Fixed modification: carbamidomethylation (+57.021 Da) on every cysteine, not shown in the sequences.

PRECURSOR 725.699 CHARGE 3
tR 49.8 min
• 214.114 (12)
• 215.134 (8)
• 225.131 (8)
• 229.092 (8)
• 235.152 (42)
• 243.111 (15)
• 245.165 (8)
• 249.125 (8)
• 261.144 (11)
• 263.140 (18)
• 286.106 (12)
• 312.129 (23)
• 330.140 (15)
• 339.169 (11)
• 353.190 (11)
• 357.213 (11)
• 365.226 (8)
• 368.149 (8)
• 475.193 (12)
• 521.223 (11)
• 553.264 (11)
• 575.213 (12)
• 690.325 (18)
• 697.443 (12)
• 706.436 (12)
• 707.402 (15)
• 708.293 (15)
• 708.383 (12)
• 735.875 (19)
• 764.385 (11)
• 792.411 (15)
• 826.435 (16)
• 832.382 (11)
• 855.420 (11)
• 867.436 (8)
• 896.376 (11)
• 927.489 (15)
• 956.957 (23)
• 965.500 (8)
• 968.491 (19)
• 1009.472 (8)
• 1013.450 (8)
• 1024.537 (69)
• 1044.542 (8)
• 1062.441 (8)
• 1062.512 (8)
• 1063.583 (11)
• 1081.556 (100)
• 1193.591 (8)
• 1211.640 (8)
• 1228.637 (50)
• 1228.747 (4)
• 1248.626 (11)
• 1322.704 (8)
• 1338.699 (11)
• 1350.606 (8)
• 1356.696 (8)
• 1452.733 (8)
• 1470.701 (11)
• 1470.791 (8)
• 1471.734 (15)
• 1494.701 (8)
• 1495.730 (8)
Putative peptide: VYNNTINQFGPTDSHLINK
Match confidence: almost certain, 99%
Mods: none
Chemical formula: C96H147N27O31
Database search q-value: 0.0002
Source protein: arylamine N-acetyltransferase (LOC110526592, A0A060Y3P7)
Taxon: Oncorhynchus mykiss
Observed mass: 2174.075 Da
Order taken from the database: V1-Y2, N3-T5, D13-K19
Peaks accounted for:
• 214.114 (12) unassigned
• 215.134 (8) unassigned
• 225.131 (8) unassigned
• 229.092 (8) unassigned
• 235.152 (42) unassigned
• 243.111 (15) unassigned
• 245.165 (8) unassigned
• 249.125 (8) unassigned
• 261.144 (11) unassigned
• 263.140 (18) b2
• 286.106 (12) unassigned
• 312.129 (23) internal NNT-H2O
• 330.140 (15) internal NNT
• 339.169 (11) unassigned
• 353.190 (11) unassigned
• 357.213 (11) y3-NH3
• 365.226 (8) unassigned
• 368.149 (8) unassigned
• 475.193 (12) unassigned
• 521.223 (11) unassigned
• 553.264 (11) unassigned
• 575.213 (12) unassigned
• 690.325 (18) unassigned
• 697.443 (12) unassigned
• 706.436 (12) unassigned
• 707.402 (15) unassigned
• 708.293 (15) unassigned
• 708.383 (12) unassigned
• 735.875 (19) y13 2+
• 764.385 (11) unassigned
• 792.411 (15) y14 2+
• 826.435 (16) y7
• 832.382 (11) unassigned
• 855.420 (11) unassigned
• 867.436 (8) unassigned
• 896.376 (11) unassigned
• 927.489 (15) y8
• 956.957 (23) unassigned
• 965.500 (8) unassigned
• 968.491 (19) unassigned
• 1009.472 (8) unassigned
• 1013.450 (8) unassigned
• 1024.537 (69) y9
• 1044.542 (8) unassigned
• 1062.441 (8) unassigned
• 1062.512 (8) unassigned
• 1063.583 (11) unassigned
• 1081.556 (100) y10
• 1193.591 (8) unassigned
• 1211.640 (8) unassigned
• 1228.637 (50) y11
• 1228.747 (4) unassigned
• 1248.626 (11) unassigned
• 1322.704 (8) unassigned
• 1338.699 (11) y12-H2O
• 1350.606 (8) unassigned
• 1356.696 (8) y12
• 1452.733 (8) y13-H2O
• 1470.701 (11) unassigned
• 1470.791 (8) unassigned
• 1471.734 (15) unassigned
• 1494.701 (8) unassigned
• 1495.730 (8) unassigned

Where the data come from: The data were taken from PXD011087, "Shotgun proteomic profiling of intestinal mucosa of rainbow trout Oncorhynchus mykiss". In terms of species, the sample is from Oncorhynchus mykiss. The sample: material: posterior intestinal mucosa; treatment: Yersinia ruckeri biotype 2 (A7959-11) bath exposure; time: 3 days post exposure; extract: FASP tryptic digest. Proteins were cut into peptides with trypsin. Instrument used: TripleTOF 5600.